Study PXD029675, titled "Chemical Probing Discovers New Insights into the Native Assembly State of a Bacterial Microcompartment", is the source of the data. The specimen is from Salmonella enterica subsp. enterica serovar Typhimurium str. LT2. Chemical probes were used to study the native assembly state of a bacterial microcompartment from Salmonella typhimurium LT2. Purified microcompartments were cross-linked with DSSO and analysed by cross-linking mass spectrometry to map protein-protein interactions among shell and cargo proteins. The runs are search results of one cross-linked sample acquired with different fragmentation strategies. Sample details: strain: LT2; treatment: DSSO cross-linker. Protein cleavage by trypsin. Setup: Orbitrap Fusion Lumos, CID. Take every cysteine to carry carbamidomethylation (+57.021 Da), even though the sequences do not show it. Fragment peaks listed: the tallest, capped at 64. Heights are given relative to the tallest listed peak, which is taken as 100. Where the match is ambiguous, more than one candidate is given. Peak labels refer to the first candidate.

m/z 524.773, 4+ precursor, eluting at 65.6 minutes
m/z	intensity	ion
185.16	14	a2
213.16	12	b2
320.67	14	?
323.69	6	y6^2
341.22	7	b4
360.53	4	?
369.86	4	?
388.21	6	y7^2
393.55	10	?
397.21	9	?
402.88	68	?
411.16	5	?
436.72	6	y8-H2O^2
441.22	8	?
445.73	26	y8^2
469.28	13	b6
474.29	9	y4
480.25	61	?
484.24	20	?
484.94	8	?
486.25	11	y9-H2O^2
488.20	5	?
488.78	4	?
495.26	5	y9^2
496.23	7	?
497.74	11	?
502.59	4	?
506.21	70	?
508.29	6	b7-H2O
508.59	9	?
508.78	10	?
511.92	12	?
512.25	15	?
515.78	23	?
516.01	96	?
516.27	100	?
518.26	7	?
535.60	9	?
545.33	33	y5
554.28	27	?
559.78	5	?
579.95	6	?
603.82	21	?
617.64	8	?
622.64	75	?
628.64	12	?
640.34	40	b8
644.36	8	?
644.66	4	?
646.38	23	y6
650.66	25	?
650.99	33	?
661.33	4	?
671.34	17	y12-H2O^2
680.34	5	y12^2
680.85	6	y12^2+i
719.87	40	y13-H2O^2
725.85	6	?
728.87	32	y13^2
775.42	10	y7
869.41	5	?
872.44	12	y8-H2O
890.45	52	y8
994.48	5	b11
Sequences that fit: {"VIGAGAGNPPCIVDETADLVK": "99%"}
Formula: C90H150N24O31S
Calculated mass: 2095.0620 Da
Share of listed intensity explained: 32%
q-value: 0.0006
Observed mass: 2095.063 Da
Order not shown by the fragments: V1-I2, G3-A4, G5-A6, G7-N8, P10-C11, D18-K21